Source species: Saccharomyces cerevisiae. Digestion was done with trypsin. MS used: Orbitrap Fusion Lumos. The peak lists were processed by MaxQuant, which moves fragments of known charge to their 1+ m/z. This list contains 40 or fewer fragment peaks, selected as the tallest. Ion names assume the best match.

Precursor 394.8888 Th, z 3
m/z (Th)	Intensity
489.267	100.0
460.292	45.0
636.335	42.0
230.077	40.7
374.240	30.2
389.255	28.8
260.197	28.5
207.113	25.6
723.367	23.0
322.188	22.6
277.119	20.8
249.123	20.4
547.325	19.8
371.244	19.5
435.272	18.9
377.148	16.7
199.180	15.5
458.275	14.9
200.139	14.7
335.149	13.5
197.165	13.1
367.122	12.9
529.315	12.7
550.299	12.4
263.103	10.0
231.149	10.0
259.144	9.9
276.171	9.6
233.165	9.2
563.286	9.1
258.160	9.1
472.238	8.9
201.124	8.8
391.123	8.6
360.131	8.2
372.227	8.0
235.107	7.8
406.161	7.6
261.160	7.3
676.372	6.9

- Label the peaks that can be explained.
  260.20,y2
374.24,y3
489.27,y4
636.34,y5
723.37,y6
276.17,b2
389.26,b3
460.29,b4
547.33,b5
472.24,y4-NH3
258.16,b2-H2O
259.14,b2-NH3
371.24,b3-H2O
372.23,b3-NH3
529.32,b5-H2O
207.11,int. SF-CO
230.08,int. DN
233.17,int. FL-CO
235.11,int. SF
261.16,int. FL
263.10,int. FD
377.15,int. FDN

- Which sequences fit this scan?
  KFLASFDNLK [firm]